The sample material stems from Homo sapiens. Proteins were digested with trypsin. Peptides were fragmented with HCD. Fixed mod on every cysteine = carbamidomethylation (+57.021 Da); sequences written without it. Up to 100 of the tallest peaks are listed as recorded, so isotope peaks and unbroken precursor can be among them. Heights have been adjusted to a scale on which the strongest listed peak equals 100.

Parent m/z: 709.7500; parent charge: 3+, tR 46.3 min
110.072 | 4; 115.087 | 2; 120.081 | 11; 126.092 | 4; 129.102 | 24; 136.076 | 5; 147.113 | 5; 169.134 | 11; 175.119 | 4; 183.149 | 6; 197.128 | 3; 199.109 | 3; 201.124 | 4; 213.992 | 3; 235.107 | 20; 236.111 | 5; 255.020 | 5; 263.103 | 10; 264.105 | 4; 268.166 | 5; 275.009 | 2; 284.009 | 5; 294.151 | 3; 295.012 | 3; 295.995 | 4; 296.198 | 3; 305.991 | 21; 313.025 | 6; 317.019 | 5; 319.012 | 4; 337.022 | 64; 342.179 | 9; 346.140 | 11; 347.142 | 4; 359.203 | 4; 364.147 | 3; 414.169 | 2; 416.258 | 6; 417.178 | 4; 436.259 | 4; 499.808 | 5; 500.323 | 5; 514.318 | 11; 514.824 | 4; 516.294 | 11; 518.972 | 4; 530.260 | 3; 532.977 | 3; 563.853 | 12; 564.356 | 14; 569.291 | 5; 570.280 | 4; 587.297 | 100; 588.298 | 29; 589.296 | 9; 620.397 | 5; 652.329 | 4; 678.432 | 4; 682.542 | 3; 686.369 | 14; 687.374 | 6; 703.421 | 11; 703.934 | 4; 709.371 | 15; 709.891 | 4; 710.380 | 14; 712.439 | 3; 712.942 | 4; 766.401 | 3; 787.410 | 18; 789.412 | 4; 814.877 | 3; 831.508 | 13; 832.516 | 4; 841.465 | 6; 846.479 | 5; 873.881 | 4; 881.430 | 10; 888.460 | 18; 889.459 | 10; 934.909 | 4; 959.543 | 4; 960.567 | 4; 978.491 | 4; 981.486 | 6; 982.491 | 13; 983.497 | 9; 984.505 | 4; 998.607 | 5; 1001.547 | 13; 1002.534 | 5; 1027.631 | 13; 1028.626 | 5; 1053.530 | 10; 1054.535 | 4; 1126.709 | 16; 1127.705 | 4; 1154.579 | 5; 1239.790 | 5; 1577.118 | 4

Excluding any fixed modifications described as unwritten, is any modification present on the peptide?
Yes, the peptide bears acetylation on K7.

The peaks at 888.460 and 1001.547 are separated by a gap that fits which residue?
Observed 113.087, residue mass 113.084, matched to leucine or isoleucine (L/I).

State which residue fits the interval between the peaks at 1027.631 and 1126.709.
A difference of 99.078 is observed; it matches valine (V), residue mass 99.068.

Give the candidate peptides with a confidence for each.
KPPLQPK[Acetyl]PVVLTTVPMPSR, 90%; else [Acetyl]-KPPLQPKPVVLTTVPMPSR, 5%
Too few site-determining ions to place the modification firmly.

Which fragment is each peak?
Imm-K(ac)-NH3 = 126.09 | int. PV-CO = 169.13 | y1 = 175.12 | int. PV = 197.13 | int. TV = 201.12 | int. PK[Acetyl] = 268.17 | y5^2 = 294.15 | int. PVV = 296.20 | y3-NH3 = 342.18 | y3 = 359.20 | b7^2 = 416.26 | int. PPLQ = 436.26 | b9^2 = 514.32 | b9^2 13C = 514.82 | b10^2 = 563.85 | b5 = 564.36 | y5-H2O = 569.29 | y5 = 587.30 | y5 13C = 588.30 | y5 13C2 = 589.30 | b11^2 = 620.40 | y6 = 686.37 | y6 13C = 687.37 | b13-H2O^2 = 712.44 | b13-H2O^2 13C = 712.94 | y7 = 787.41 | b7 = 831.51 | b7 13C = 832.52 | y15^2 = 846.48 | y8 = 888.46 | y8 13C = 889.46 | y9 = 1001.55 | b9 = 1027.63 | b9 13C = 1028.63 | b10 = 1126.71 | b10 13C = 1127.71 | b11 = 1239.79

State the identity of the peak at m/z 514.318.
It is b9^2 at m/z 514.318: the first 9 residues (KPPLQPKPV), charge 2+.